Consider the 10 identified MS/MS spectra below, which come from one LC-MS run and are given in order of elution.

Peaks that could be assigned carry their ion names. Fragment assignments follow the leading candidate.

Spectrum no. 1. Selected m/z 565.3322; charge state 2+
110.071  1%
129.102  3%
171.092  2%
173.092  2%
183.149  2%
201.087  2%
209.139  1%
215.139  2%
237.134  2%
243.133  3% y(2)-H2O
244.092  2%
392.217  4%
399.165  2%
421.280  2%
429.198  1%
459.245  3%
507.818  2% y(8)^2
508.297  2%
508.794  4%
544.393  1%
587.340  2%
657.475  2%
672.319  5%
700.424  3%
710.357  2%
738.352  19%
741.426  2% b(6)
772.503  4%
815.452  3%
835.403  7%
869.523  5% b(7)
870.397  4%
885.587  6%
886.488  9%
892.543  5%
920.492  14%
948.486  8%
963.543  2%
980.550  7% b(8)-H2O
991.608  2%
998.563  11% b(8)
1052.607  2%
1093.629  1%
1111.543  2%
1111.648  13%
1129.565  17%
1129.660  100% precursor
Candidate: DLLRKDKEL
Assignment confidence: 0.90
Chemical formula: C49H88N14O16
Calculated mass: 1128.6503 Da
Explained intensity: 44%
Backbone bonds with an ion: 4 of 8
Measured neutral mass: 1128.650 Da
Residues the ladder does not order: L2-D6

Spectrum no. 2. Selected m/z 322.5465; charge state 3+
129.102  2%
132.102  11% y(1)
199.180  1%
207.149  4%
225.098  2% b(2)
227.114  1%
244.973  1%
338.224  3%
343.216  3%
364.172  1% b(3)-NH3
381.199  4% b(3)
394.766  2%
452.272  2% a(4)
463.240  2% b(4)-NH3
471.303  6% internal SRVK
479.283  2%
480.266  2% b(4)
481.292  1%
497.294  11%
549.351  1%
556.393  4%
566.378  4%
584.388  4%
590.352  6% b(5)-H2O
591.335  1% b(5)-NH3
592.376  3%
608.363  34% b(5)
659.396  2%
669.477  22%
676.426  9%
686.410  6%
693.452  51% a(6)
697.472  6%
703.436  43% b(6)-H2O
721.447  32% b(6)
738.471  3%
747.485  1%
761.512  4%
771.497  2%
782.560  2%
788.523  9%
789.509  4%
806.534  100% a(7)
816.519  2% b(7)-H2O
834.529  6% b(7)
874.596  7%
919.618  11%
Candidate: HSRVKLIL
Assignment confidence: 0.99
Chemical formula: C44H80N14O10
Calculated mass: 964.6182 Da
Explained intensity: 69%
Backbone bonds with an ion: 6 of 7
Measured neutral mass: 964.618 Da
Residues the ladder does not order: H1-S2

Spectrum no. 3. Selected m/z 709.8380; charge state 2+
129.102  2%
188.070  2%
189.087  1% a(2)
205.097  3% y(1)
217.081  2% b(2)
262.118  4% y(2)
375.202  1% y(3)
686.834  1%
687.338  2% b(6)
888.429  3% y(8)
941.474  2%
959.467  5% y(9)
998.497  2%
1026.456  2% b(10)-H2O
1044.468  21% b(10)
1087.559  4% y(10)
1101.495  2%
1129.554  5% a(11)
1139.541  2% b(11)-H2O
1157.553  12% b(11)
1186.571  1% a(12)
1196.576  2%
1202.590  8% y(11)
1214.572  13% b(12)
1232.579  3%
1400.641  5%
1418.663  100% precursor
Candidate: SEDKARQGGDLGW
Assignment confidence: 0.99
Chemical formula: C59H91N19O22
Calculated mass: 1417.6586 Da
Explained intensity: 90%
Backbone bonds with an ion: 8 of 12
Measured neutral mass: 1417.661 Da
Residues the ladder does not order: S1-E2, Q7-D10

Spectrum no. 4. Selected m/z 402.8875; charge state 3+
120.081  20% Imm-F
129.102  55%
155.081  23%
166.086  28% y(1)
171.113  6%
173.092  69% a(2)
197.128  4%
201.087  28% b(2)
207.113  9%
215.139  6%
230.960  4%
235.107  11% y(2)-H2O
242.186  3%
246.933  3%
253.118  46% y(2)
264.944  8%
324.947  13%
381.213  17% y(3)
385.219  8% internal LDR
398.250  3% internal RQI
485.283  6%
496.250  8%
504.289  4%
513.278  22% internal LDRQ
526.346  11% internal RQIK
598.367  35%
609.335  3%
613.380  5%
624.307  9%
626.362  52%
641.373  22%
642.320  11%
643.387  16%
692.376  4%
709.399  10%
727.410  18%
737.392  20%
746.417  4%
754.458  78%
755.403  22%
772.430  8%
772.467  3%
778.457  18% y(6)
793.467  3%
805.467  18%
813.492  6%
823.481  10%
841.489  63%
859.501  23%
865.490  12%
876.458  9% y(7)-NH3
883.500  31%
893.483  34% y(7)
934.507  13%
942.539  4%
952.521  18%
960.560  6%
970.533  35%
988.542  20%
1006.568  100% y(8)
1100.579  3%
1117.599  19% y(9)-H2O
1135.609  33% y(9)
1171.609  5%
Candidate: AELDRQIKSF
Assignment confidence: 0.99
Chemical formula: C53H87N15O17
Calculated mass: 1205.6404 Da
Explained intensity: 39%
Backbone bonds with an ion: 7 of 9
Measured neutral mass: 1205.641 Da
Residues the ladder does not order: R5-I7

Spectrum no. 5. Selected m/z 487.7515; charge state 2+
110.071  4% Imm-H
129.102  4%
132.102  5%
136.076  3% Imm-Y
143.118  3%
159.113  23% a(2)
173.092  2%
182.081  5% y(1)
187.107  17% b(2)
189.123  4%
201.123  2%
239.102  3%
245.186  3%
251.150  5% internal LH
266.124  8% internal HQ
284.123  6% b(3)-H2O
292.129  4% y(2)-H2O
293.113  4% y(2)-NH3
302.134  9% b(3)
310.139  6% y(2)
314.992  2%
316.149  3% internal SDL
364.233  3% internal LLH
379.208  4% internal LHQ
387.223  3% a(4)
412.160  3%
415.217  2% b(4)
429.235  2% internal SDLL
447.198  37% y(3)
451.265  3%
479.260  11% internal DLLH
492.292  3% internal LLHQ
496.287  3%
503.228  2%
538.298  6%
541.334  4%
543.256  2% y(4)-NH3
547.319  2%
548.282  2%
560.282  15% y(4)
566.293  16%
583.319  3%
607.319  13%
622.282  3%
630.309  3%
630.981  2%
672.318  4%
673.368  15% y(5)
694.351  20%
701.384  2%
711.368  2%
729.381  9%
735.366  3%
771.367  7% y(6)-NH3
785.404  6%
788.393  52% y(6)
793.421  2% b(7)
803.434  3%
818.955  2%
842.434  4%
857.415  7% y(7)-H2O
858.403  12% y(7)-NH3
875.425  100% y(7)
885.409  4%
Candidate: VSDLLHQY
Assignment confidence: 0.99
Chemical formula: C44H67N11O14
Calculated mass: 973.4869 Da
Explained intensity: 71%
Backbone bonds with an ion: 7 of 7
Measured neutral mass: 973.488 Da
Residues the ladder does not order: none

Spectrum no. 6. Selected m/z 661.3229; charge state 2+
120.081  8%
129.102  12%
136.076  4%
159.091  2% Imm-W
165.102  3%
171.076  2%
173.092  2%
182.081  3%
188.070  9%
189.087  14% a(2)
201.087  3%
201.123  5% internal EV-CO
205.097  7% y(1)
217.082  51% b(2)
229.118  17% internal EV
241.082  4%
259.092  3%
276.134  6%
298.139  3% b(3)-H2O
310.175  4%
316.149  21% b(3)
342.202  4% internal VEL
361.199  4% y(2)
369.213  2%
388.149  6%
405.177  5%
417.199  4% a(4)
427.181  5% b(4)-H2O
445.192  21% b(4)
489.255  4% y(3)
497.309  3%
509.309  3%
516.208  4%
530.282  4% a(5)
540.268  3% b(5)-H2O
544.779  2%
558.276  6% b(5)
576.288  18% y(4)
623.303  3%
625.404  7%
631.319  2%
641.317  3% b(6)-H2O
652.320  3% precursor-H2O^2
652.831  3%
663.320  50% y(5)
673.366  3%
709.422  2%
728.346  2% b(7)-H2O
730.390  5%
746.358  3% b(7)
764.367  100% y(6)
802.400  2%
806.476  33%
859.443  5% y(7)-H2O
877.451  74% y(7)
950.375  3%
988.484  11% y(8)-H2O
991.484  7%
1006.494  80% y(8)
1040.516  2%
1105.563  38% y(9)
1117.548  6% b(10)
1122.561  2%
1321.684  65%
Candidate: SEVELTSSQRW
Assignment confidence: 0.99
Chemical formula: C56H88N16O21
Calculated mass: 1320.6310 Da
Explained intensity: 71%
Backbone bonds with an ion: 9 of 10
Measured neutral mass: 1320.631 Da
Residues the ladder does not order: S1-E2

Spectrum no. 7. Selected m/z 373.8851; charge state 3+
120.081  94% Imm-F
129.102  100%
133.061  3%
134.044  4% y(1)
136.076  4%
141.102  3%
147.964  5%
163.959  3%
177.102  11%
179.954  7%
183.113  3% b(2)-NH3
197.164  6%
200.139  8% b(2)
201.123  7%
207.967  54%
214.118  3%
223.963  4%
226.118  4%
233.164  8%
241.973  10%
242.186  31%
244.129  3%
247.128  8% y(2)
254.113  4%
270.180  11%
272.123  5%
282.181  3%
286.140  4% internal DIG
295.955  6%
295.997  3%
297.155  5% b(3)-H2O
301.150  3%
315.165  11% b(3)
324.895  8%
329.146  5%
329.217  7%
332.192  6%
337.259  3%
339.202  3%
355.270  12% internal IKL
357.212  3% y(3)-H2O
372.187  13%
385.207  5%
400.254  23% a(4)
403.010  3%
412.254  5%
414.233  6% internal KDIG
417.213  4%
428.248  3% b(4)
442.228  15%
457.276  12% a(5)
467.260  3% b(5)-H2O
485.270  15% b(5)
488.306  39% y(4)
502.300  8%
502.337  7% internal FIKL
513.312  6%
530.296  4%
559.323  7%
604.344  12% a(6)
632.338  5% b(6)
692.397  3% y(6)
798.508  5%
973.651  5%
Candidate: AKDIGFIKLD
Assignment confidence: 0.99
Chemical formula: C52H86N12O15
Calculated mass: 1118.6336 Da
Explained intensity: 41%
Backbone bonds with an ion: 7 of 9
Measured neutral mass: 1118.633 Da
Residues the ladder does not order: A1-K2, I7-K8

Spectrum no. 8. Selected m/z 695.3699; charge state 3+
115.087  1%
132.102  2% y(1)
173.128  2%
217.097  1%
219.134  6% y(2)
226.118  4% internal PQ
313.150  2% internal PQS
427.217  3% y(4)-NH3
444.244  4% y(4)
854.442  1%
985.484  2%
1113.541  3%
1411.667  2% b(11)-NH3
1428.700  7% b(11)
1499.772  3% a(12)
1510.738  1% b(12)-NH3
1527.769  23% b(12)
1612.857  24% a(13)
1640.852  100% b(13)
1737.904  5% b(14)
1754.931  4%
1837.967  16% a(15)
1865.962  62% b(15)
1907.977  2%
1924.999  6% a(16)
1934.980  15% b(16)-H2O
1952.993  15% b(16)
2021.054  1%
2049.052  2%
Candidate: (pyro)-QEHTYRVVRFEVIPQSI
Assignment confidence: 0.90
Chemical formula: C95H146N26O27
Calculated mass: 2083.0851 Da
Explained intensity: 94%
Backbone bonds with an ion: 6 of 16
Measured neutral mass: 2083.088 Da
Residues the ladder does not order: Q1-E11

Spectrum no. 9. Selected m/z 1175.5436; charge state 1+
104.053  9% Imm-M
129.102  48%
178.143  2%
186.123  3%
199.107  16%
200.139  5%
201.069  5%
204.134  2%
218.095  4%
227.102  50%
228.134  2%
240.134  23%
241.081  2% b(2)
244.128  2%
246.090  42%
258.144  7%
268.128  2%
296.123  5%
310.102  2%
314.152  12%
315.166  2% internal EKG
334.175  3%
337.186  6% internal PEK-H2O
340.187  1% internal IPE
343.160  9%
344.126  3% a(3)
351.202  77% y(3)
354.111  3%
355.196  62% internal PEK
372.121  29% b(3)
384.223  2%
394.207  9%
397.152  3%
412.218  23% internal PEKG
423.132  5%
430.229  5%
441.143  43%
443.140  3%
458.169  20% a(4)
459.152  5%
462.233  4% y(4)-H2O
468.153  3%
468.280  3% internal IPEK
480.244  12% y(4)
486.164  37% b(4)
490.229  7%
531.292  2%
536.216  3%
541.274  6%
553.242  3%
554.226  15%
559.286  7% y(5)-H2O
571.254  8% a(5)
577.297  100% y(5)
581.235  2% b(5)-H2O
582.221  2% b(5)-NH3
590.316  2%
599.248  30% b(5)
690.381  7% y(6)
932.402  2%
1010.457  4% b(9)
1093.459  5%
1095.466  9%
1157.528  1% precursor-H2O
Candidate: (pyro)-QEMNIPEKGF
Assignment confidence: 0.99
Chemical formula: C52H78N12O17S
Calculated mass: 1174.5329 Da
Explained intensity: 54%
Backbone bonds with an ion: 7 of 9
Measured neutral mass: 1174.536 Da
Residues the ladder does not order: Q1-E2, K8-G9

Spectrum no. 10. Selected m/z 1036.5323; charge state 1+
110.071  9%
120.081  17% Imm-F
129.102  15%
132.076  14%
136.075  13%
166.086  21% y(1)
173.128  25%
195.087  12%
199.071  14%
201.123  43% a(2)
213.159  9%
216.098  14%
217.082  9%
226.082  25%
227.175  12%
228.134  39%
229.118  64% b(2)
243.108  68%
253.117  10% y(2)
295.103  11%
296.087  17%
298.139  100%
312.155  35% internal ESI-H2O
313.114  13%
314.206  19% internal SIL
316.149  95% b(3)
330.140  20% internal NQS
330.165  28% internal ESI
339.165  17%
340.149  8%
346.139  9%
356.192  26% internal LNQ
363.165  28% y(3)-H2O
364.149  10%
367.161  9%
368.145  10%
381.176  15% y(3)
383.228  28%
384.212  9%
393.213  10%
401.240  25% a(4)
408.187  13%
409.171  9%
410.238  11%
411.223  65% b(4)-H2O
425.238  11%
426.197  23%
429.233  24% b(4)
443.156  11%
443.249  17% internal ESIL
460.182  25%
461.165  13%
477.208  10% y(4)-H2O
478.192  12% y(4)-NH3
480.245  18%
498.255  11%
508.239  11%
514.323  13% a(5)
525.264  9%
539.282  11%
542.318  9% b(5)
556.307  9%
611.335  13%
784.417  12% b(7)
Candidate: VESILNQSF
Assignment confidence: 0.99
Chemical formula: C46H73N11O16
Calculated mass: 1035.5237 Da
Explained intensity: 45%
Backbone bonds with an ion: 7 of 8
Measured neutral mass: 1035.525 Da
Residues the ladder does not order: V1-E2

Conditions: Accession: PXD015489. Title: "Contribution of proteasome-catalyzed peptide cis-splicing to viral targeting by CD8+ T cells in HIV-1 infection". Source species: Homo sapiens. The sample: strain: C8166; material: T cell line cells; treatment: uninfected; extract: HLA class I-bound peptides (W6/32 immunoprecipitation). Protease treatment was omitted before the peptides were measured. The instrument used was Orbitrap Fusion Lumos.